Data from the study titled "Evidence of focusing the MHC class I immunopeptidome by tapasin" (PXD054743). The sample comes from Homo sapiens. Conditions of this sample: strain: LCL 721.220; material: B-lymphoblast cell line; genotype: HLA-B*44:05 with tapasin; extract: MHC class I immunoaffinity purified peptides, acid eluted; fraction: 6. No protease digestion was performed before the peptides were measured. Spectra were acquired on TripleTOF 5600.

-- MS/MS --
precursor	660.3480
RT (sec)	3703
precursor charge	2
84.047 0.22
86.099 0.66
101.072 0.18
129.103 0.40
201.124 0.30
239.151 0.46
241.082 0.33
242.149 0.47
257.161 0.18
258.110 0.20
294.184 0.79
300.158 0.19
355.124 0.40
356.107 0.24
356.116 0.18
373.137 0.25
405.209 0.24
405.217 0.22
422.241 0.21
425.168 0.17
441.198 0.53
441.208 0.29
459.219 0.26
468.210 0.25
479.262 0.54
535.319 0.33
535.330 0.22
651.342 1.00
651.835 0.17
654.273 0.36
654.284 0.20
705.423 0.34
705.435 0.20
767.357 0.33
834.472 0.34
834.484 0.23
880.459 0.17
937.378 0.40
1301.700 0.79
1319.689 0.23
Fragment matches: L/I immonium (86.099); a1+ (101.072); b2-NH3+ (241.082); internal LQ (242.149); internal QK (257.161); b2+ (258.110); y2+ (294.184); internal IEG (300.158); b3-H2O+ (355.124); b3-NH3+ (356.107); b3+ (373.137); y3-NH3+ (405.217); y3+ (422.241); b4-H2O+ (468.210); y4+ (535.319); precursor-H2O++ (651.342); precursor-NH3++ (651.835); b6-H2O+ (654.273); y6+ (705.435); b7-H2O+ (767.357); y7+ (834.472); precursor+ (1319.689)
ID: QEDIEGILQKF - 99%
Modified residues: none
Elemental formula: C59H94N14O20
Calculated monoisotopic mass: 1318.6769 Da
Precursor mass error: +3.5 ppm
Backbone bonds with an ion: 7 of 10
Protein: Pseudouridylate synthase TRUB1 (TRUB1, Q8WWH5)
Protein's organism: Homo sapiens
Measured neutral mass: 1318.681 Da